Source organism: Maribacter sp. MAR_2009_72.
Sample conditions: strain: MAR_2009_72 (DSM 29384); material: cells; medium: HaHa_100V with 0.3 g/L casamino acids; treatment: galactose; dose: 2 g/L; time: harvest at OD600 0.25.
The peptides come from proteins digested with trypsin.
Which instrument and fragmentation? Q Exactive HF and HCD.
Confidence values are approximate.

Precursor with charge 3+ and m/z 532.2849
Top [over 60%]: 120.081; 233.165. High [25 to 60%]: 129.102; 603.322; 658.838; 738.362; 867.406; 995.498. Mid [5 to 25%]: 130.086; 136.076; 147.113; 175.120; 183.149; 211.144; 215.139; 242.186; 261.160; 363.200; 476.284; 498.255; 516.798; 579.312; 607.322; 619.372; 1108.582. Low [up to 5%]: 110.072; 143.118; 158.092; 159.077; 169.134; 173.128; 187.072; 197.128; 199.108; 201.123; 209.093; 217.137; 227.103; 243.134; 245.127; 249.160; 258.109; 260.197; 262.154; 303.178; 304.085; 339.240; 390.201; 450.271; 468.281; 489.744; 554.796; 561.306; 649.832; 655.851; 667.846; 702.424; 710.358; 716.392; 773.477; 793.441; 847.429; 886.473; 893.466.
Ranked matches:
- FIEPIKEMMLTSR 99%
Chemical formula: C71H119N17O20S2
Theoretical neutral mass: 1593.8259 Da
Bonds covered: 11 of 12
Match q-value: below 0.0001
Measured neutral mass: 1593.833 Da
Stretches of unproven order: F1-I2
Ions assigned: 175.12 -> y1, 262.15 -> y2, 363.20 -> y3, 476.28 -> y4, 607.32 -> y5, 738.36 -> y6, 867.41 -> y7, 995.50 -> y8, 498.26 -> y8²⁺, 1108.58 -> y9, 554.80 -> y9²⁺, 603.32 -> y10²⁺, 667.85 -> y11²⁺, 261.16 -> b2, 390.20 -> b3, 158.09 -> y1-NH3, 245.13 -> y2-NH3, 489.74 -> y8-NH3²⁺, 658.84 -> b11-NH3²⁺, 233.17 -> a2, 183.15 -> int(PI-CO), 197.13 -> int(LT-H2O), 199.11 -> int(EP-CO), 209.09 -> int(EP-H2O), 211.14 -> int(PI), 215.14 -> int(LT), 227.10 -> int(EP), 242.19 -> int(IK), 243.13 -> int(IE), 339.24 -> int(PIK), 468.28 -> int(EPIK), 120.08 -> imm. F